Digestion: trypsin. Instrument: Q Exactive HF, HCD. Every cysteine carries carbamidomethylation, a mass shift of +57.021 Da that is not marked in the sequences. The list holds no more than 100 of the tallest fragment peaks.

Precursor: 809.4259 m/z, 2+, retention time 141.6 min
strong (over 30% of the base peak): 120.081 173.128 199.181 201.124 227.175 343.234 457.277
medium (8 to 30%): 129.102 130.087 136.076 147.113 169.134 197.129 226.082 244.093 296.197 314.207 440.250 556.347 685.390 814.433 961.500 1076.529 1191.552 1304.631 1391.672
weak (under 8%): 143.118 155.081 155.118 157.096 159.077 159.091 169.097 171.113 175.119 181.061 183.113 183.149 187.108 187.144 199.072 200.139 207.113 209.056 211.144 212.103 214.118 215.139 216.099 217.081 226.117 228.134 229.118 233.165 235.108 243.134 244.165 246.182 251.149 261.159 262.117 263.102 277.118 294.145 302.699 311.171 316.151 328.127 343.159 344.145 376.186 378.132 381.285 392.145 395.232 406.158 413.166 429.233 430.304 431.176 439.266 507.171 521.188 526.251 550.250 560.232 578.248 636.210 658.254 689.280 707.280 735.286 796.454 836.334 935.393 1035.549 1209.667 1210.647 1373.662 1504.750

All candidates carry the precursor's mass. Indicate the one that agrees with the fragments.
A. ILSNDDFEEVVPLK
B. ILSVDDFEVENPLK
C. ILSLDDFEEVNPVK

Option C: ILSLDDFEEVNPVK. Ion types: b and y; matched: 6 for A, 6 for B and 15 for C.

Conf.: very high
Peak assignments: immonium F = 120.081, y1-H2O = 129.102, y1-NH3 = 130.087, y1 = 147.113, internal PV-CO = 169.134, internal LS-CO = 173.128, internal LS-H2O = 183.113, internal PV = 197.129, a2 = 199.181, internal LS = 201.124, internal NP = 212.103, internal VN = 214.118, b2 = 227.175, internal LD = 229.118, internal DF-CO = 235.108, y2 = 246.182, internal DF = 263.102, internal FE = 277.118, b3-H2O = 296.197, internal VNP = 311.171, b3 = 314.207, internal SLD = 316.151, internal EVN = 343.159, y3 = 343.234, internal LDD = 344.145, internal DDF = 378.132, internal DFE = 392.145, internal FEE = 406.158, internal LSLD = 429.233, internal SLDD = 431.176, y4-H2O = 439.266, y4-NH3 = 440.250, y4 = 457.277, internal DDFE = 507.171, internal DFEE = 521.188, y5 = 556.347, y6 = 685.390, y7 = 814.433, y8 = 961.500, y9 = 1076.529, y10 = 1191.552, y11 = 1304.631, y12-H2O = 1373.662, y12 = 1391.672, y13 = 1504.750